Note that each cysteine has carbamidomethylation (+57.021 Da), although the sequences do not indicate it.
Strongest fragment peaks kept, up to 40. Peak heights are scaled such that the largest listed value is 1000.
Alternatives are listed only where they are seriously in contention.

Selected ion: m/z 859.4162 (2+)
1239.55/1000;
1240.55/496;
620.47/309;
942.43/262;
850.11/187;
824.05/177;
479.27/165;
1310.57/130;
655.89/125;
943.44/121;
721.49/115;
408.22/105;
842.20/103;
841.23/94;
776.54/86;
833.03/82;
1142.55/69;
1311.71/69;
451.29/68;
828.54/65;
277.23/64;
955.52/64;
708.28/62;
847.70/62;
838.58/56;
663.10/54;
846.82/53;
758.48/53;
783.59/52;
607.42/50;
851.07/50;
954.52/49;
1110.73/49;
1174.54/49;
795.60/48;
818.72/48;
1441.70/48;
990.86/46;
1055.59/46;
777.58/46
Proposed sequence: LYMAPSLSFTNSQMK 99%
Modified residues: none; Elemental formula: C76H120N18O23S2; Theoretical neutral mass: 1716.8215 Da; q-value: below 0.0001; Precursor neutral mass: 1716.818 Da; Residues whose order the peaks leave open: L1-Y2, S8-F9, N11-K15
Matched peaks: 607.42 y5 | 708.28 y6 | 942.43 y8 | 1055.59 y9 | 1142.55 y10 | 1239.55 y11 | 620.47 y11 2+ | 1310.57 y12 | 655.89 y12 2+ | 1441.70 y13 | 721.49 y13 2+ | 277.23 b2 | 408.22 b3 | 479.27 b4 | 663.10 b6 | 776.54 b7 | 758.48 b7-H2O | 451.29 a4 | 850.11 parent-H2O 2+ | 777.58 b7 isotope | 943.44 y8 isotope | 1240.55 y11 isotope | 1311.71 y12 isotope

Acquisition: This sample is of Magallana gigas origin. Recorded for this sample: material: gill mitochondria; extract: phosphoprotein-enriched mitochondrial proteins. The peptides come from proteins digested with trypsin. Fragment m/z values are accurate only to about 0.5.